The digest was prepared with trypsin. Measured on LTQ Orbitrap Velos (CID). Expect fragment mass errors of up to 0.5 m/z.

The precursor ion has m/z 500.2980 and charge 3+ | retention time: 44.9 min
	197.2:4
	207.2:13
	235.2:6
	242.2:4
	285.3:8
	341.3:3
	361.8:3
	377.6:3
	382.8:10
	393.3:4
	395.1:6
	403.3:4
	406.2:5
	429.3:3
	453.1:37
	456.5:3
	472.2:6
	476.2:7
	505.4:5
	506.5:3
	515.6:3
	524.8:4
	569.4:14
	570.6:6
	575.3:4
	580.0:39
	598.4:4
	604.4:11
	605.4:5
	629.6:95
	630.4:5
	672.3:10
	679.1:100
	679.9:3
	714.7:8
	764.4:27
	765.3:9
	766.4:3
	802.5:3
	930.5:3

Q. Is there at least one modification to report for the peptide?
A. No, nothing to report.

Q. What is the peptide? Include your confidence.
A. AAVVEQFGKPLAIR
Certainty: confident, 99%

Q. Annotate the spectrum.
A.
242.2  b_3
285.3  y_5++
453.1  y_12+++
472.2  y_4
569.4  y_5
580.0  y_10++
598.4  b_6
629.6  y_11++
679.1  y_12++
714.7  y_13++
802.5  b_8
930.5  b_9

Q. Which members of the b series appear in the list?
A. b3, b6, b8 and b9.

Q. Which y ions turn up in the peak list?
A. y4, y5, y10, y11, y12 and y13.

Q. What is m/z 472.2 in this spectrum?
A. The peak at m/z 472.2 is y_4: the last 4 residues (LAIR), charge 1+.

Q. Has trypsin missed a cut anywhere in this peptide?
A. None were missed.